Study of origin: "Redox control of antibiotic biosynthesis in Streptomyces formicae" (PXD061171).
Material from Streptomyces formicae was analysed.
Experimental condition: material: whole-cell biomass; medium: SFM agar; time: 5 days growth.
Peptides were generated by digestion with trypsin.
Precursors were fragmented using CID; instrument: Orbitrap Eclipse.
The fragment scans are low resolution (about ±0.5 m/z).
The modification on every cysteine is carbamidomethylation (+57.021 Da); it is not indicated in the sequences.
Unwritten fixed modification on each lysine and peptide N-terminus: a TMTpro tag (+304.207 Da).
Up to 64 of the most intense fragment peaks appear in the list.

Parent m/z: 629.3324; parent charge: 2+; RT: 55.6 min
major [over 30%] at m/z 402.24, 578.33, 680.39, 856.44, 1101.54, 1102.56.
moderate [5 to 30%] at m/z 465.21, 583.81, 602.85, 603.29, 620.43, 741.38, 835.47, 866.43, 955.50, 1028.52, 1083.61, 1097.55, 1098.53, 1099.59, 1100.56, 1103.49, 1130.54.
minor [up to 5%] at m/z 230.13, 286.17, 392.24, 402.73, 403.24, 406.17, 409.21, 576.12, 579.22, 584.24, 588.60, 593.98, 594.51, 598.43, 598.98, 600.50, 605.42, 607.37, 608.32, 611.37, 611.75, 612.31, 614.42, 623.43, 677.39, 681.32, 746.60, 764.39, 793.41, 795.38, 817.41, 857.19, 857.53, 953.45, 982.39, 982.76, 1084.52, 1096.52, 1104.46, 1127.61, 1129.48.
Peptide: CYLDVQR
How sure: probable
Mods: only the fixed ones
Chemical formula: C48[13C]7H89N13[15N]2O16S
Monoisotopic mass: 1256.6508 Da
Mass error: -0.4 ppm
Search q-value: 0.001
What each peak is: {"286.17": "y2-17", "402.24": "y3", "465.21": "b1", "620.43": "parent-18(2+)", "741.38": "b3", "793.41": "y6", "856.44": "b4", "955.50": "b5", "1083.61": "b6", "1084.52": "b6+i"}